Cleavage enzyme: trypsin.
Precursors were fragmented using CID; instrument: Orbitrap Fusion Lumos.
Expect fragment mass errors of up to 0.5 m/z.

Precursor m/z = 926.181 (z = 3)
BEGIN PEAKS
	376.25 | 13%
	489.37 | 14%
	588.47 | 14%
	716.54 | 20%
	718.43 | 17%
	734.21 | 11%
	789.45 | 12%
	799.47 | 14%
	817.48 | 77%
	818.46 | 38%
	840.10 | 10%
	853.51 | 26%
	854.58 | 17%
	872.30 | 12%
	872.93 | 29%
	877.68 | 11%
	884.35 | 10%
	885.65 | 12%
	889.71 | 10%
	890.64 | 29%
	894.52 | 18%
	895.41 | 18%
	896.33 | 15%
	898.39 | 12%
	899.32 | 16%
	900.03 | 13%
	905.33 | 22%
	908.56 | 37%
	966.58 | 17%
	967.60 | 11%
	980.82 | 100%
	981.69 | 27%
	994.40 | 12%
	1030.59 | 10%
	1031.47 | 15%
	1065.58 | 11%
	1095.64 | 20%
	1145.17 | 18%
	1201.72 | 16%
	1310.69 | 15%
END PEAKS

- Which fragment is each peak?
  * 376.25 = y1
* 489.37 = y2
* 588.47 = y3
* 716.54 = y4
* 718.43 = b4
* 734.21 = y10(2+)
* 789.45 = a5
* 799.47 = b5-H2O
* 817.48 = b5
* 818.46 = b5 iso1
* 840.10 = y12(2+)
* 853.51 = y5
* 854.58 = y5 iso1
* 966.58 = y6
* 967.60 = y6 iso1
* 980.82 = y15(2+)
* 1031.47 = b16(2+)
* 1310.69 = b10

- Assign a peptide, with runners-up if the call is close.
  (+229.16)-LC(+57.02)QSVPPSPDC(+57.02)QLVLHQVLK(+229.16)
Conf.: 99%
Alternatives: none

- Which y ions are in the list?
  y1, y2, y3, y4, y5, y6, y10, y12 and y15.